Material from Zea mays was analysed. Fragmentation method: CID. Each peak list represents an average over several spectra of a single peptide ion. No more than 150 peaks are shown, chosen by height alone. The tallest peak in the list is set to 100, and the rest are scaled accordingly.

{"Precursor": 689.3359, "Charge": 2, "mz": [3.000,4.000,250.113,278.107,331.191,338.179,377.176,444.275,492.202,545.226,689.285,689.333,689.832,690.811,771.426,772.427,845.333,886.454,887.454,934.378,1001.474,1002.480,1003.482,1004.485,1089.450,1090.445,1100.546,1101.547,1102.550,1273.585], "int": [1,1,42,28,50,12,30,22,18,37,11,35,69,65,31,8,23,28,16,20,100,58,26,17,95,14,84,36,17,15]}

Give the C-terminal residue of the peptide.
K, lysine.

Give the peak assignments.
y10 1001.474; y11 1100.546; y10 M+1 1002.480; y3 331.191; a2 250.113; y11 M+1 1101.547; precursor²⁺ 689.333; y8 771.426; b3 377.176; b2 278.107; y9 886.454; y10 M+2 1003.482; y4 444.275; b9 934.378; b4 492.202; y10 M+3 1004.485; y11 M+2 1102.550; y9 M+1 887.454; y8 M+1 772.427

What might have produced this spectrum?
NYVDDGGNVLPSK
Chance of being right: 99%

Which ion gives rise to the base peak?
Assignment for m/z 1001.474: y10, i.e. the last 10 residues (DDGGNVLPSK), charge 1+.

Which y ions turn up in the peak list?
y3, y4, y8, y9, y10 and y11.

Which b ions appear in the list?
b2, b3, b4 and b9.